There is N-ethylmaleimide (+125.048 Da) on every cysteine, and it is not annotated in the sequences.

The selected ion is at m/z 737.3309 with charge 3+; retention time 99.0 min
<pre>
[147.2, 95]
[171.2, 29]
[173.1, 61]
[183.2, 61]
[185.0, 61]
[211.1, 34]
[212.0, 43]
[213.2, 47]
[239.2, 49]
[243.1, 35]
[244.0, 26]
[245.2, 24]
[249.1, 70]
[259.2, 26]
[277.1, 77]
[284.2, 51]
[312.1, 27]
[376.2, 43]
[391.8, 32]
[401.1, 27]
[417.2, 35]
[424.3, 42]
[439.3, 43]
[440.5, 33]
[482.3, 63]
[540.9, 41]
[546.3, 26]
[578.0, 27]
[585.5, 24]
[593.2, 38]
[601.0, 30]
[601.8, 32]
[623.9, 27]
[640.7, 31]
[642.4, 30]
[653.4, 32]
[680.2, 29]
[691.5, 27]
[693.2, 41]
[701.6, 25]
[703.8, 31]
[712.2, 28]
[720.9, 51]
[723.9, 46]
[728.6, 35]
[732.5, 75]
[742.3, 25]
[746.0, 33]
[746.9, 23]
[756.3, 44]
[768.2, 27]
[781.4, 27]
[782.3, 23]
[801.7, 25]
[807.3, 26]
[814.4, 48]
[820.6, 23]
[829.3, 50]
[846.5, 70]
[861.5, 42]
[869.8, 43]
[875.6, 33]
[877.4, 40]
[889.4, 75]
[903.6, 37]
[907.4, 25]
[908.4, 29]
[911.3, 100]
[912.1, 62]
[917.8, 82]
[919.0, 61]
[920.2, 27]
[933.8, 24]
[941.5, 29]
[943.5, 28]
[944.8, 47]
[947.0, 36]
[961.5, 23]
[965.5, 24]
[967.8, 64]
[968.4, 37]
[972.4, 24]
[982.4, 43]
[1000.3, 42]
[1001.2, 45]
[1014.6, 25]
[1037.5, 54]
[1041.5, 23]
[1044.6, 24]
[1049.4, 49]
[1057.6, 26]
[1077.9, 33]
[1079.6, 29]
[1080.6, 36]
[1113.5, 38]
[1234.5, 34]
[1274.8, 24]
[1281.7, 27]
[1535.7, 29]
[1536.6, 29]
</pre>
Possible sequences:
* M[+15.9949]EVGIEDCLHIEFEYNK - confident, 99%
Elemental formula: C97H144N22O33S2
Theoretical neutral mass: 2208.9708 Da
Mass error: +0.1 ppm
Intensity explained: 21%
Cleavages seen: 10 of 16
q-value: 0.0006
Residues the ladder does not order: M1-E2, D7-L9, H10-I11, F13-E14, Y15-N16
Peak labels:
* 147.2 = y(1)+
* 917.8 = y(14)++
* 277.1 = b(2)+
* 889.4 = y(13)++
* 249.1 = a(2)+
* 967.8 = y(15)++
* 829.3 = y(6)+
* 756.3 = b(12)++
* 376.2 = b(3)+
* 424.3 = y(3)+
* 1079.6 = y(8)+
* 1535.7 = y(11)+
* 1536.6 = y(11)+ iso1
* 691.5 = b(11)++
* 546.3 = b(5)+
* 259.2 = b(2)-H2O+
* 820.6 = b(13)-H2O++

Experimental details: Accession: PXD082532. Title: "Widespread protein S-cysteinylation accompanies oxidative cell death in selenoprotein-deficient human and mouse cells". The study covers Homo sapiens and Mus musculus. Sample conditions: extract: in-gel tryptic digest. The digest was prepared with trypsin. Mass spectrometer Orbitrap Fusion Lumos, fragmentation HCD. Fragment tolerance: 0.5 m/z.